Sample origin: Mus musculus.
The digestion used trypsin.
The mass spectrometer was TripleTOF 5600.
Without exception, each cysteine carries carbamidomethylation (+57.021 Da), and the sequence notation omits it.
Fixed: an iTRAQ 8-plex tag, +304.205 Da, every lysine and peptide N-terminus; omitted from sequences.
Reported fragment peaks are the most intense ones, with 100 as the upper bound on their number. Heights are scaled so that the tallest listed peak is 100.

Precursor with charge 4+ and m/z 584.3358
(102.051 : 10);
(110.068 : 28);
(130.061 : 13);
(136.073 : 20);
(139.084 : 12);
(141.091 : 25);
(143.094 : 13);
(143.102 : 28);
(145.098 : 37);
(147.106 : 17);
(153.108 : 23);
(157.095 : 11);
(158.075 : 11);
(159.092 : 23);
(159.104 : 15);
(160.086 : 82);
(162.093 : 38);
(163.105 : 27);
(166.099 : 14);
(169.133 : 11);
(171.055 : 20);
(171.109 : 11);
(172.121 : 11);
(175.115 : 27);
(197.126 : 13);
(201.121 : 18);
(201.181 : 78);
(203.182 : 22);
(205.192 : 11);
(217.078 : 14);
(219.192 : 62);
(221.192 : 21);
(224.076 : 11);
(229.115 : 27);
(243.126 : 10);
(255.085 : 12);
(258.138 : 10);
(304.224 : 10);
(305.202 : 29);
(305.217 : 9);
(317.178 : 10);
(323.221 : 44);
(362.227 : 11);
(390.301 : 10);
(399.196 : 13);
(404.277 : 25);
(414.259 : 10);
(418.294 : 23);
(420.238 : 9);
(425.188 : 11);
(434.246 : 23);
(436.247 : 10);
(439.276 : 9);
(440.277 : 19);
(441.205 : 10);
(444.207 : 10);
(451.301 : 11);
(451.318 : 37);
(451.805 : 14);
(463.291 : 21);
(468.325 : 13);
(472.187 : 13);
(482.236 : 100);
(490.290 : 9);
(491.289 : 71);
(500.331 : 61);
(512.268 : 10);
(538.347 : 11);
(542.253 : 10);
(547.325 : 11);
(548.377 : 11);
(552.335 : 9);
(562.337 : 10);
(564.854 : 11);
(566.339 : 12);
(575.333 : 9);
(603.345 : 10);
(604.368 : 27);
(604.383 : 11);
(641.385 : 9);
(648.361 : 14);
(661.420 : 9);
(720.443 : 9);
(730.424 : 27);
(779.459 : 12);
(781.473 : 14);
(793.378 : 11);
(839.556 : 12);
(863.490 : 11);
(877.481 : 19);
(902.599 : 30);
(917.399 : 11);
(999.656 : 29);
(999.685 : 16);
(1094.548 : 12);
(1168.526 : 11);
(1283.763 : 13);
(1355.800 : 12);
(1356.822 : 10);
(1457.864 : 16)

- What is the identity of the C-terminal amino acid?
  Arginine, symbol R.

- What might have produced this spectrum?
  WIGSETDLEPPVVKR
Confidence: high, 99%

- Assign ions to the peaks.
  159.092 [W immonium], 451.805 [y_5^2+], 463.291 [a_1], 491.289 [b_1], 500.331 [y_6^2+], 564.854 [y_7^2+], 604.383 [b_2], 720.443 [y_10-H2O^2+], 730.424 [b_4-H2O], 877.481 [b_5], 902.599 [y_5], 999.656 [y_6], 1356.822 [y_9], 1457.864 [y_10]

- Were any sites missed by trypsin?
  Cleavage did not occur after K14; the total is 1.

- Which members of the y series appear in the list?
  y5, y6, y7, y9 and y10.